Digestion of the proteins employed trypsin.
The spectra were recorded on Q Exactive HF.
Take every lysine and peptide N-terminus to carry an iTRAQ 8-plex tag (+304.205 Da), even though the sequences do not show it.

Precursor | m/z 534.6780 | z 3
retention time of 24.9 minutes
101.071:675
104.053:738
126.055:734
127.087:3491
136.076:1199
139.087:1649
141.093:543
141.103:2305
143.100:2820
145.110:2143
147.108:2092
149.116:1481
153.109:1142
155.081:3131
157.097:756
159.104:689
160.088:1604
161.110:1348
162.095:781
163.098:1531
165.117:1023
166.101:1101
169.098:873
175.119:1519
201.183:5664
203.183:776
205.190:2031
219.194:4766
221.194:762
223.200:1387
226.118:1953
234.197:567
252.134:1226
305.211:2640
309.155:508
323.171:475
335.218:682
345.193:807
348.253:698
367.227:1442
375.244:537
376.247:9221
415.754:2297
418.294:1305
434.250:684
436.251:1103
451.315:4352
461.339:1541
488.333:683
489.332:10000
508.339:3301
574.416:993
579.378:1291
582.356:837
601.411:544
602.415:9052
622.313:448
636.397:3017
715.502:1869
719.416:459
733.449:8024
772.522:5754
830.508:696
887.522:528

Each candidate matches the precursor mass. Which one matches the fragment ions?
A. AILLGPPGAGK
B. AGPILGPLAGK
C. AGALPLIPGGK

Answer: A
How many b and y ions match? 14 for A, 4 for B and 3 for C.

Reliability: 99%
Fragment matches:
  451.315 y1+
  508.339 y2+
  579.378 y3+
  636.397 y4+
  733.449 y5+
  367.227 y5++
  830.508 y6+
  415.754 y6++
  887.522 y7+
  376.247 b1+
  489.332 b2+
  602.415 b3+
  715.502 b4+
  772.522 b5+
  348.253 a1+
  461.339 a2+
  574.416 a3+
  127.087 int. GP-CO
  155.081 int. GP
  226.118 int. PGA
  252.134 int. GPP
  309.155 int. GPPG
  323.171 int. PPGA
  305.211 intact tag